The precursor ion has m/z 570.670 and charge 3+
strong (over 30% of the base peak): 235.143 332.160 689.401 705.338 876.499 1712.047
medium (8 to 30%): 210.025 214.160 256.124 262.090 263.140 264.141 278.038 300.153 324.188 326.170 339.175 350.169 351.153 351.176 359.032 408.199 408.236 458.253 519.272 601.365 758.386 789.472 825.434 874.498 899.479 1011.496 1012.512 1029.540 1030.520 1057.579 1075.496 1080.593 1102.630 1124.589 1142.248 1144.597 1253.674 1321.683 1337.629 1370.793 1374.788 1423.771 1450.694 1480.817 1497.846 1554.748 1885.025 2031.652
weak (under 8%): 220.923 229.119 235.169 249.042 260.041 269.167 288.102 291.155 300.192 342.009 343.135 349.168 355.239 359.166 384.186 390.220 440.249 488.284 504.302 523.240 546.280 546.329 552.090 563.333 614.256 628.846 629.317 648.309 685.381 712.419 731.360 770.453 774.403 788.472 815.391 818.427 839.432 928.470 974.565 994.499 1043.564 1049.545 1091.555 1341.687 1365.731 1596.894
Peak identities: 324.188 -> b3-NH3, 685.381 -> y11++, 628.846 -> y10++, 774.403 -> y6, 1596.894 -> y13
Top candidate: IVQLIQQLNDERLK - probable
Calculated monoisotopic mass: 1708.9836 Da
Explained intensity: 3%
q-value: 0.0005
From protein: Uncharacterized protein YMR124W (YMR124W, P39523)
Organism: Saccharomyces cerevisiae
Stretches of unproven order: V2-Q3, I5-L8, N9-K14

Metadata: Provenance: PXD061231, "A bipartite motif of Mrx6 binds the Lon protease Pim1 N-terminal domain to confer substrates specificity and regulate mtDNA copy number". The sample was taken from Saccharomyces cerevisiae. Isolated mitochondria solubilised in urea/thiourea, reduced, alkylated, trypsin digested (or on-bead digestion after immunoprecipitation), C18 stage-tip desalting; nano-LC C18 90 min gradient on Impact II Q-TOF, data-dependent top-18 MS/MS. Recorded for this sample: material: mitochondria. enzyme=trypsin. Data were collected on impact II. Multiply charged fragments may be listed at their singly charged m/z, since the data were charge-deconvoluted.